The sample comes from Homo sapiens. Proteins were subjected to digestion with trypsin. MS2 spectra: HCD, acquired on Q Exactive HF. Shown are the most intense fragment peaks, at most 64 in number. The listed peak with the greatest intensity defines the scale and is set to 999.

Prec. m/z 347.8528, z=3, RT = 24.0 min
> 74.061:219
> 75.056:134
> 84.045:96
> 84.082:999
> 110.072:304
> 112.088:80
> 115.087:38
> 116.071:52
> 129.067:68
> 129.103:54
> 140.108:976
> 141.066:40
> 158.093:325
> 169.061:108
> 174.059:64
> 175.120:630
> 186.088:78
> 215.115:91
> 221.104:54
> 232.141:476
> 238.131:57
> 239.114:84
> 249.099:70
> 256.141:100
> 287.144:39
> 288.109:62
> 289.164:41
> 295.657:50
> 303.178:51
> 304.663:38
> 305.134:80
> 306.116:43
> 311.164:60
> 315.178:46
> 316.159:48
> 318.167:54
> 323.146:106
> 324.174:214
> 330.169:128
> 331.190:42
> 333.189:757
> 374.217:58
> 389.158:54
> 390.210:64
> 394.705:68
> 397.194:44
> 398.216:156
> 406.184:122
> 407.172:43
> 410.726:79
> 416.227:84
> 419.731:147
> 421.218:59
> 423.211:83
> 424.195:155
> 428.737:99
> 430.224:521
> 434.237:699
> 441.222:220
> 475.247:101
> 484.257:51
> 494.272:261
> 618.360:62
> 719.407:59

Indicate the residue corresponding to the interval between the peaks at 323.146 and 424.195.
Here the gap is 101.049, a match for threonine (T) with its residue mass of 101.048.

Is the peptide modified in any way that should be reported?
Yes. Modification list: propionylation on K5.

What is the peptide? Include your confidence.
GQHTK(+56.03)TTGR
Match probability: 90%
Could also be: none found

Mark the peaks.
ion	m/z
y(1)	175.120
y(2)	232.141
y(3)	333.189
y(4)	434.237
y(5)	618.360
y(6)	719.407
y(7)++	428.737
b(2)	186.088
b(3)	323.146
b(4)	424.195
b(5)++	304.663
y(2)-NH3	215.115
y(3)-H2O	315.178
y(3)-NH3	316.159
y(4)-H2O	416.227
y(7)-H2O++	419.731
y(8)-NH3++	484.257
b(2)-NH3	169.061
b(3)-H2O	305.134
b(4)-H2O	406.184
b(4)-NH3	407.172
b(5)-H2O++	295.657
b(7)-NH3++	397.194
a(2)	158.093
int(HT-H2O)	221.104
int(HT)	239.114
imm T	74.061
imm Q-NH3	84.045
imm H	110.072
imm R-NH3	112.088

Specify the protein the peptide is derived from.
Small ribosomal subunit protein uS13 (RPS18, P62269), residues 133 to 141.

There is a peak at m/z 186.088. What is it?
The identity of the m/z 186.088 peak is b(2): the first 2 residues (GQ), charge 1+.

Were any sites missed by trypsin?
No.